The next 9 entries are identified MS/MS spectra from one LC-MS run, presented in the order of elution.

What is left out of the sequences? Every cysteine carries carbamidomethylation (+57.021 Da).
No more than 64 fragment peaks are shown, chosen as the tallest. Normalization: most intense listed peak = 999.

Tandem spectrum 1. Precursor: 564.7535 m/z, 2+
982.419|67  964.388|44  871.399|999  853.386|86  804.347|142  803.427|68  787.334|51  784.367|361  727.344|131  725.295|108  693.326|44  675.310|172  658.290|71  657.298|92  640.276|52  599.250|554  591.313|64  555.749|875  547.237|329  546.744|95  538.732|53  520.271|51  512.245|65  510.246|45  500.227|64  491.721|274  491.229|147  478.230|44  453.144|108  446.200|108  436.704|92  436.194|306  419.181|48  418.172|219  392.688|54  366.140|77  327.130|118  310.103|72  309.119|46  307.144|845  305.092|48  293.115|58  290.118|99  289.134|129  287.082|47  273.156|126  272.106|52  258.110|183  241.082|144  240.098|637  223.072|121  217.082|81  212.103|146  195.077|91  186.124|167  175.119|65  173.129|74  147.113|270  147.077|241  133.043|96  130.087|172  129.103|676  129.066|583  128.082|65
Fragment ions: y1 147.113 | y2 307.144 | y4 599.250 | y5 727.344 | y6 784.367 | y6++ 392.688 | y7 871.399 | b2 258.110 | b6 693.326 | y1-H2O 129.103 | y1-NH3 130.087 | y2-H2O 289.134 | y2-NH3 290.118 | y3-H2O 418.172 | y7-H2O 853.386 | y8-H2O++ 491.229 | y8-NH3++ 491.721 | b2-H2O 240.098 | b2-NH3 241.082 | b3-H2O 327.130 | b5-H2O 512.245 | b6-H2O 675.310 | b7-H2O 804.347 | b8-H2O 964.388 | parent-H2O++ 555.749 | internal GK 186.124 | internal SGK 273.156 | internal YE 293.115 | internal YEC 453.144 | internal GKYE 478.230 | C(cam) immonium 133.043
Proposed peptide: EQSGKYECK (99%)
Intensity explained: 69%
Backbone bonds with an ion: 7 of 8
Neutral mass: 1127.492 Da

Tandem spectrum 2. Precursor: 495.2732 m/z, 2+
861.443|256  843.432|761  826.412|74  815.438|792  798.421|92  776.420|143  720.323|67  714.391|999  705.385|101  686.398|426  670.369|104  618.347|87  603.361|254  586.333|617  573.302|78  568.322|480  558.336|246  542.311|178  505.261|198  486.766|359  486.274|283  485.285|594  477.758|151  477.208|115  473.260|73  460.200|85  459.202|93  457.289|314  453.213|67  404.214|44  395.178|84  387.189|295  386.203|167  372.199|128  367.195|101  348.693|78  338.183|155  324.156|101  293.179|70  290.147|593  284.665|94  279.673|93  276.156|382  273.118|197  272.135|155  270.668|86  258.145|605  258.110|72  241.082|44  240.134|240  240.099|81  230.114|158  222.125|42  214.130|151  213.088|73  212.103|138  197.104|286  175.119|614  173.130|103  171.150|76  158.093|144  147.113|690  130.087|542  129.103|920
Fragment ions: y1 147.113 | y2 276.156 | y3 404.214 | y4 505.261 | y5 618.347 | y6 705.385 | y7 776.420 | b2 214.130 | b4 372.199 | b5 485.285 | b6 586.333 | b7 714.391 | b8 843.432 | y1-H2O 129.103 | y1-NH3 130.087 | y2-H2O 258.145 | y3-H2O 386.203 | y3-NH3 387.189 | b2-NH3 197.104 | b6-H2O 568.322 | b6-H2O++ 284.665 | b7-H2O++ 348.693 | b8-NH3 826.412 | a5 457.289 | a6 558.336 | a7 686.398 | a8 815.438 | parent-H2O++ 486.274 | parent-NH3++ 486.766 | internal TQ-H2O 212.103 | internal TQ 230.114 | internal QE-H2O 240.099 | internal QE 258.110
Proposed peptide: GRASLTQEK (99%)
Intensity explained: 71%
Backbone bonds with an ion: 7 of 8
Neutral mass: 988.532 Da

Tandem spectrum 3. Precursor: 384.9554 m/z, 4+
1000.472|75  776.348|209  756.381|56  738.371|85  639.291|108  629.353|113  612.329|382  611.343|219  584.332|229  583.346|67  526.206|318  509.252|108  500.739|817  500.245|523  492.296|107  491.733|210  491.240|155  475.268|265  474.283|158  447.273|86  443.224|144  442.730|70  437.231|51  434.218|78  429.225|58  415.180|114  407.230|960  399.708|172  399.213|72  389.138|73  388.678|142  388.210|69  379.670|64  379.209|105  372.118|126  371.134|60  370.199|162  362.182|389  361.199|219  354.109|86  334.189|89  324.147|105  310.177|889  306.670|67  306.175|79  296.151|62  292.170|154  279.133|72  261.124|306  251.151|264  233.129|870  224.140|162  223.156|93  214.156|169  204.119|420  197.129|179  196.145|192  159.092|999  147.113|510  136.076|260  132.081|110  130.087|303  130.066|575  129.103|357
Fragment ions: y1 147.113 | y2 310.177 | y3 407.230 | y3++ 204.119 | b3 379.209 | b4 492.296 | b5 629.353 | b8++ 509.252 | y1-H2O 129.103 | y1-NH3 130.087 | b2-H2O 224.140 | b3-H2O 361.199 | b3-NH3 362.182 | b4-H2O 474.283 | b4-NH3 475.268 | b5-H2O 611.343 | b5-NH3 612.329 | b5-H2O++ 306.175 | b5-NH3++ 306.670 | b6-H2O++ 399.213 | b6-NH3++ 399.708 | b7-H2O++ 442.730 | b7-NH3++ 443.224 | b8-NH3 1000.472 | b8-H2O++ 500.245 | b8-NH3++ 500.739 | a2 214.156 | internal LH-CO 223.156 | internal PY-CO 233.129 | internal LH 251.151 | internal PY 261.124 | internal HW-CO 296.151 | internal HW 324.147 | internal HLH 388.210 | internal LHW 437.231 | internal HWSD 526.206 | Y immonium 136.076 | W immonium 159.092
Proposed peptide: QLHLHWSDLPYK (99%)
Intensity explained: 76%
Backbone bonds with an ion: 7 of 11
Neutral mass: 1535.792 Da

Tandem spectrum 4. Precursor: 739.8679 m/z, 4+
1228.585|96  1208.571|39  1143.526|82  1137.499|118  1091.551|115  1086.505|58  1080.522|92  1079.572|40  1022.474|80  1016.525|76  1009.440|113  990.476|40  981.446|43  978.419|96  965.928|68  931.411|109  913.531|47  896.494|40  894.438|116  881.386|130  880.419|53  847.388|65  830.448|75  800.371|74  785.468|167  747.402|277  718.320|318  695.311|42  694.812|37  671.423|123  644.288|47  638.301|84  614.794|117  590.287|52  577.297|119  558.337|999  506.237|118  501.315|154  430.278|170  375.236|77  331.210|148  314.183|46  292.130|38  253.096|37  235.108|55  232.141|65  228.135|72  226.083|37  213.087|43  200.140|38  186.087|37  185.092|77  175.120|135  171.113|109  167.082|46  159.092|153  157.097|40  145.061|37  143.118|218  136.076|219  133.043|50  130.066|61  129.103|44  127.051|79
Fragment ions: y1 175.120 | y2 232.141 | y3 331.210 | y4 430.278 | y5 501.315 | y6 558.337 | y7 671.423 | y8 785.468 | y9 913.531 | b2 171.113 | b8 880.419 | b16++ 965.928 | b16+++ 644.288 | b17++ 1022.474 | b18++ 1086.505 | b19++ 1143.526 | b21++ 1228.585 | y3-NH3 314.183 | y9-NH3 896.494 | a2 143.118 | internal VG-CO 129.103 | internal VG 157.097 | internal AK 200.140 | internal NL 228.135 | internal HD 253.096 | W immonium 159.092
Proposed peptide: GLENTLHDAKHWHDM[Oxidation]ELQNLGAVVGR (90%)
Intensity explained: 49%
Backbone bonds with an ion: 12 of 25
Neutral mass: 2955.442 Da

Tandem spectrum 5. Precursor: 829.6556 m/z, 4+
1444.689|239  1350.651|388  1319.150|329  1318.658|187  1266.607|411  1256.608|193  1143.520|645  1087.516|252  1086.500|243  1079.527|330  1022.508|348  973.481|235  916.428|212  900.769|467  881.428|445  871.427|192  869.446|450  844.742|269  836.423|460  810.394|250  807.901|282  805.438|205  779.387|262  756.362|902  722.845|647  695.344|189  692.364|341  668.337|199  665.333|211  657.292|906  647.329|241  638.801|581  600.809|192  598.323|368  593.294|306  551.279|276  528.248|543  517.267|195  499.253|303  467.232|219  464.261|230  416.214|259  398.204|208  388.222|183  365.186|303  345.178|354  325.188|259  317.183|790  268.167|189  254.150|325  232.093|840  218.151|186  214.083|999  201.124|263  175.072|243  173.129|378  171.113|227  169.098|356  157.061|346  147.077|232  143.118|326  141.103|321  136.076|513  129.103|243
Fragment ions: y2 218.151 | y3 365.186 | y4 528.248 | y5 657.292 | y6 756.362 | y7 869.446 | y9 1086.500 | y10 1143.520 | y11 1256.608 | y23++ 1266.607 | y23+++ 844.742 | y25++ 1350.651 | y25+++ 900.769 | y31++++ 807.901 | b2 175.072 | b3 232.093 | b4 345.178 | b5 416.214 | b6 517.267 | y1-H2O 129.103 | y2-NH3 201.124 | y5-CH4SO 593.294 | y6-CH4SO 692.364 | y10-CH4SO 1079.527 | b2-H2O 157.061 | b3-H2O 214.083 | b5-H2O 398.204 | b6-H2O 499.253 | b7-H2O 598.323 | a2 147.077 | a4 317.183 | a5 388.222 | internal PA-CO 141.103 | internal GL-CO 143.118 | internal PA 169.098 | internal GL 171.113 | internal VPA 268.167 | internal PGLERD 668.337 | Y immonium 136.076
Proposed peptide: SSGLATVPAPGLERDHGAVEDLGGCLVEYM[Oxidation]AK (99%)
Intensity explained: 67%
Backbone bonds with an ion: 17 of 31
Neutral mass: 3314.593 Da

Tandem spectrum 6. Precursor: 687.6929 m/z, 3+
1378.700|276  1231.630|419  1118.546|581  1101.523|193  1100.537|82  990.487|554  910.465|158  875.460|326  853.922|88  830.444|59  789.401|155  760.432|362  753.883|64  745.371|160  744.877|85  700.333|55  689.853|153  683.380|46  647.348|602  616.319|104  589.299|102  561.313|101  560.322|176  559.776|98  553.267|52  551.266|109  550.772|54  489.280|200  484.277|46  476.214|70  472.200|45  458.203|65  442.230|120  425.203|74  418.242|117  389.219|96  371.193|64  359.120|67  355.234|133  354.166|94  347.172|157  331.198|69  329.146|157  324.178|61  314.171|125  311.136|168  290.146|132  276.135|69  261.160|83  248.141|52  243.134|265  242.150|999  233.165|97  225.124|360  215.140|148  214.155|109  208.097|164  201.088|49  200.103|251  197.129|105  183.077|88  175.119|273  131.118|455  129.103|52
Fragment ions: y1 175.119 | y2 290.146 | y3 418.242 | y4 489.280 | y5 560.322 | y6 647.348 | y6++ 324.178 | y7 760.432 | y8 875.460 | y9 990.487 | y10 1118.546 | y10++ 559.776 | y11 1231.630 | y11++ 616.319 | y12 1378.700 | y12++ 689.853 | y13++ 753.883 | y14++ 789.401 | y15++ 853.922 | y16++ 910.465 | b2 242.150 | b3 355.234 | b4 484.277 | b6 683.380 | b7 830.444 | y10-H2O 1100.537 | y10-NH3 1101.523 | y10-H2O++ 550.772 | y10-NH3++ 551.266 | y13-H2O++ 744.877 | y13-NH3++ 745.371 | b2-NH3 225.124 | a2 214.155 | internal EA-H2O 183.077 | internal AQ 200.103 | internal EA 201.088 | internal LE-CO 215.140 | internal FL-CO 233.165 | internal LE 243.134 | internal QF-CO 248.141 | internal FL 261.160 | internal QF 276.135 | internal EAQ-H2O 311.136 | internal LEA 314.171 | internal EAQ 329.146 | internal AQF 347.172 | internal QDD 359.120 | internal QLE 371.193 | internal QFL 389.219 | internal QLEA 442.230 | internal EAQF 476.214
Proposed peptide: LQLEAQFLQDDISAAKDR (99%)
Intensity explained: 87%
Backbone bonds with an ion: 16 of 17
Neutral mass: 2060.057 Da

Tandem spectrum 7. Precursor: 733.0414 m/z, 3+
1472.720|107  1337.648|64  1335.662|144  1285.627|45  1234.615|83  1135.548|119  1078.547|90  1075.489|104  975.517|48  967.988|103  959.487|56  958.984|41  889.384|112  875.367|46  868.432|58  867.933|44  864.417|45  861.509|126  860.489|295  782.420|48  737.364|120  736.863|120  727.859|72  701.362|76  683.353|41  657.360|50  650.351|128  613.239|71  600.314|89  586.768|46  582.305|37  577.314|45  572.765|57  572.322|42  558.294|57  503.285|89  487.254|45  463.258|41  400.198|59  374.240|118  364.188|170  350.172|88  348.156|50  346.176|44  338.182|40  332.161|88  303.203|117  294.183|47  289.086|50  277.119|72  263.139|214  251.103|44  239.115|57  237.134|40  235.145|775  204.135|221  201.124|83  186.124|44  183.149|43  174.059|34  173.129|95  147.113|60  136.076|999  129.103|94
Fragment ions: y1 147.113 | y2 204.135 | y3 303.203 | y4 374.240 | y5 503.285 | y6 650.351 | y8 860.489 | y9 975.517 | y10 1135.548 | y11 1234.615 | y12 1335.662 | y13 1472.720 | y13++ 736.863 | y15++ 867.933 | y17++ 967.988 | b2 263.139 | b3 350.172 | b4 463.258 | y1-H2O 129.103 | y2-H2O 186.124 | y13-H2O++ 727.859 | y17-H2O++ 958.984 | b3-H2O 332.161 | a2 235.145 | internal SI-CO 173.129 | internal SI 201.124 | internal VH 237.134 | internal HT 239.115 | internal YS 251.103 | internal FE 277.119 | internal VHT 338.182 | internal YSI-H2O 346.176 | internal FEA 348.156 | internal YSI 364.188 | internal YVH 400.198 | internal PLFE 487.254 | internal PLFEA 558.294 | internal PLFEAV 657.360 | Y immonium 136.076 | y13++ 13C 737.364 | y15++ 13C 868.432 | y17-H2O++ 13C 959.487
Proposed peptide: VYSIYVHTVCDPLFEAVGK (99%)
Intensity explained: 80%
Backbone bonds with an ion: 15 of 18
Neutral mass: 2196.102 Da

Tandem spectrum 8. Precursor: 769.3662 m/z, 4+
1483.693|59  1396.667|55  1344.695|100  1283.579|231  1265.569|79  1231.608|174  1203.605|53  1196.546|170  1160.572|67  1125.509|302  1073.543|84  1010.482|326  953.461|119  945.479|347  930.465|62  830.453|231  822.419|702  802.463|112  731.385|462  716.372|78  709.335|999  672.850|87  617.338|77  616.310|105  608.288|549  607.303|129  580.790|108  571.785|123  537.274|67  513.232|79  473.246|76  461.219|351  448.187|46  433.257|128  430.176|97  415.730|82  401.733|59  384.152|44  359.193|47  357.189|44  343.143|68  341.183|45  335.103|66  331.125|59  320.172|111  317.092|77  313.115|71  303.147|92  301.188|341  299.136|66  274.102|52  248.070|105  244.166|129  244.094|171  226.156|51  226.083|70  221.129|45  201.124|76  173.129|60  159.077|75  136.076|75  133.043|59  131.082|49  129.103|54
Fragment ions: y2 244.166 | y3 301.188 | y4 461.219 | y5 608.288 | y6 709.335 | y7 822.419 | y8 953.461 | y9 1010.482 | y10 1125.509 | y11 1196.546 | y12 1283.579 | y13 1396.667 | y14 1483.693 | b2 320.172 | b3 433.257 | b5 617.338 | b6 731.385 | b7 830.453 | b7++ 415.730 | b8 945.479 | b8++ 473.246 | b9 1073.543 | b9++ 537.274 | b10 1160.572 | b10++ 580.790 | b11 1231.608 | b11++ 616.310 | b12 1344.695 | b12++ 672.850 | b13++ 716.372 | y1-H2O 129.103 | y2-H2O 226.156 | y12-H2O 1265.569 | b2-NH3 303.147 | b6-H2O++ 357.189 | b10-H2O++ 571.785 | b11-H2O++ 607.303 | a7 802.463 | internal SA-CO 131.082 | internal SA 159.077 | internal LS-CO 173.129 | internal LS 201.124 | internal DQ 244.094 | internal SC 248.070 | internal SAD 274.102 | internal PSN 299.136 | internal DQS-H2O 313.115 | internal SCS-H2O 317.092 | internal DQS 331.125 | internal SCS 335.103 | internal SALS 359.193 | internal LSCS 448.187 | internal PSNVD 513.232 | C(cam) immonium 133.043 | Y immonium 136.076
Proposed peptide: YRLPSNVDQSALSCSLSADGMLTFCGPK (99%)
Intensity explained: 94%
Backbone bonds with an ion: 24 of 27
Neutral mass: 3073.436 Da

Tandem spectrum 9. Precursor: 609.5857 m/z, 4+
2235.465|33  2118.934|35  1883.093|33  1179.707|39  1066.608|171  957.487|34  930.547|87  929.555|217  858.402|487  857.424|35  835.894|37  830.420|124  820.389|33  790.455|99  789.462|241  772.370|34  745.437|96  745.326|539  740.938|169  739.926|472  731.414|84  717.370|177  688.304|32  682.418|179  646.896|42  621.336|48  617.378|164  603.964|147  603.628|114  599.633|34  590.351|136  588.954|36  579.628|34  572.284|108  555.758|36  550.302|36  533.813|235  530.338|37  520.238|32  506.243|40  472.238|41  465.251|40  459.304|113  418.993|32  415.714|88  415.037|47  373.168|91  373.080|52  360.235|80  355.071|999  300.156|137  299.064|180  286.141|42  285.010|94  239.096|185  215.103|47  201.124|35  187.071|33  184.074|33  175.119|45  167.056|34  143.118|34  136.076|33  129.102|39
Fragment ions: y3 360.235 | y4 459.304 | y5 530.338 | y6 617.378 | y7 745.437 | y9 929.555 | y10 1066.608 | y10++ 533.813 | y11 1179.707 | y11++ 590.351 | y12++ 646.896 | y13++ 682.418 | y14++ 739.926 | y15++ 789.462 | b5 688.304 | b6 745.326 | b6++ 373.168 | b7 858.402 | b8 957.487 | b10++ 572.284 | y1-H2O 129.102 | y14-NH3++ 731.414 | a7 830.420 | internal EG 187.071 | internal VD 215.103 | internal VDA 286.141 | internal EGL 300.156
Proposed peptide: LRECEGLVDALLHALQSAVGRK (99%)
Intensity explained: 55%
Backbone bonds with an ion: 14 of 21
Neutral mass: 2434.314 Da

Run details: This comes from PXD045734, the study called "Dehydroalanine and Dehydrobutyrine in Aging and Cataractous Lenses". The sample was obtained from Homo sapiens. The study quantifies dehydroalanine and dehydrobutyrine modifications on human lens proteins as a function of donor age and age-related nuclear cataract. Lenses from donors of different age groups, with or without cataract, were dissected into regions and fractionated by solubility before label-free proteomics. Sample details: material: lens fiber cells; extract: urea-insoluble fraction. The protease here was trypsin. These are HCD spectra acquired on Q Exactive.